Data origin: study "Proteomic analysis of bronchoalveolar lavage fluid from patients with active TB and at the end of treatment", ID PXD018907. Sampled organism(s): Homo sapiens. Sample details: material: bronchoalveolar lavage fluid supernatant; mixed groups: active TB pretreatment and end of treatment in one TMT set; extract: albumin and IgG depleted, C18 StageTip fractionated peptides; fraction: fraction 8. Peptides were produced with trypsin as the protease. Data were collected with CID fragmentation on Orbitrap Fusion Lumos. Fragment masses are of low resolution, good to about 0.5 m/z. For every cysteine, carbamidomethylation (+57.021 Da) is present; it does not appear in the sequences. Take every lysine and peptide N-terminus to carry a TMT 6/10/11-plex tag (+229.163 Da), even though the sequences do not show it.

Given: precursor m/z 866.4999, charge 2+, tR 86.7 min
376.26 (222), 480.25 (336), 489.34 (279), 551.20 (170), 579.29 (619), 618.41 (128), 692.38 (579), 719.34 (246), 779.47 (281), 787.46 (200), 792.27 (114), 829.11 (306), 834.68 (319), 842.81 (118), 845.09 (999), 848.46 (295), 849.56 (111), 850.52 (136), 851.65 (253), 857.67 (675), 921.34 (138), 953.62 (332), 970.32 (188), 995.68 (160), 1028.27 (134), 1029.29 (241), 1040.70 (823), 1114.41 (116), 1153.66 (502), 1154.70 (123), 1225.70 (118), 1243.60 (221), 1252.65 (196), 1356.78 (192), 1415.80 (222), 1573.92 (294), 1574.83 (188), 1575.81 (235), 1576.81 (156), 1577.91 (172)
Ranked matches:
  SYVISSFTELK (firm, 99%)
Formula: C75[13C]8H132N14[15N]2O23 | Bond coverage: 9 of 10 | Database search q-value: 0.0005 | From protein: 1-phosphatidylinositol 4,5-bisphosphate phosphodiesterase beta-2 (PLCB2, Q00722) | Protein positions: 570-580 | Observed mass: 1730.985 Da
Peak assignments: 376.26 [y1]; 480.25 [b2]; 489.34 [y2]; 551.20 [a3]; 579.29 [b3]; 618.41 [y3]; 692.38 [b4]; 719.34 [y4]; 779.47 [b5]; 848.46 [b6-H2O or y5-H2O]; 857.67 [prec-H2O^2+]; 953.62 [y6]; 1040.70 [y7]; 1153.66 [y8]; 1154.70 [y8 isotope]; 1225.70 [b9-H2O]; 1243.60 [b9]; 1252.65 [y9]; 1356.78 [b10]; 1415.80 [y10]